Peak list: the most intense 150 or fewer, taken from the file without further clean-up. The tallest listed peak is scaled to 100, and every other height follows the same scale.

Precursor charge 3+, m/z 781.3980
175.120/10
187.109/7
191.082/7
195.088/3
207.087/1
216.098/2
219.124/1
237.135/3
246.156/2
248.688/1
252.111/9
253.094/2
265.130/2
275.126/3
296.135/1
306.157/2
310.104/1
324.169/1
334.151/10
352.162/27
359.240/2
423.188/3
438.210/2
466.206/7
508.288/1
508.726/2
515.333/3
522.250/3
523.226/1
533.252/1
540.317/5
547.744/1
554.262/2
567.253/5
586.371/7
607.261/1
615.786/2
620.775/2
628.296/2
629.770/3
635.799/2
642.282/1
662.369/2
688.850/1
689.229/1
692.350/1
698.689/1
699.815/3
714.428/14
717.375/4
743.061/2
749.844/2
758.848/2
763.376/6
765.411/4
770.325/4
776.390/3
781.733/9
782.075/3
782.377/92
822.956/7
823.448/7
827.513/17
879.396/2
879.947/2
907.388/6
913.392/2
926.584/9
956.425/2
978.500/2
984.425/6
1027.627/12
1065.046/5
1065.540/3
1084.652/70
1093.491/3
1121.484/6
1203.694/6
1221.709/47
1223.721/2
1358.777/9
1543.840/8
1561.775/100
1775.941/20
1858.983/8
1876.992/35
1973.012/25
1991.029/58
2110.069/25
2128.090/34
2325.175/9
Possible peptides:
* DVHNTMTGGAHHGTVIQAGVIAR 0.99
Monoisotopic mass: 2341.1709 Da
Mass error: +0.5 ppm
Bonds covered: 20 of 22
Species: Streptomyces rimosus
Residues the ladder does not order: G19-V20
Peak labels:
175.12 → y1
246.16 → y2
359.24 → y3
515.33 → y5
586.37 → y6
714.43 → y7
827.51 → y8
926.58 → y9
1027.63 → y10
1084.65 → y11
1221.71 → y12
1358.78 → y13
1543.84 → y16
822.96 → y17++
1775.94 → y18
1876.99 → y19
1991.03 → y20
2128.09 → y21
743.06 → y22+++
352.16 → b3
466.21 → b4
567.25 → b5
913.39 → b9
984.43 → b10
1121.48 → b11
629.77 → b12++
1203.69 → y12-H2O
1858.98 → y19-H2O
1973.01 → y20-H2O
2110.07 → y21-H2O
334.15 → b3-H2O
275.13 → b5-H2O++
620.78 → b12-H2O++
187.11 → a2
324.17 → a3
438.21 → a4
956.43 → a10
1093.49 → a11
195.09 → int. HG
216.10 → int. NT
237.14 → int. VH
252.11 → int. HN
296.14 → int. HGT

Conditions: The material is from Streptomyces rimosus subsp. rimosus. Recorded for this sample: material: cells. Digestion protease: trypsin. The data come from Q Exactive HF. Where isotope peaks gave a fragment's charge, it was converted to its singly charged m/z.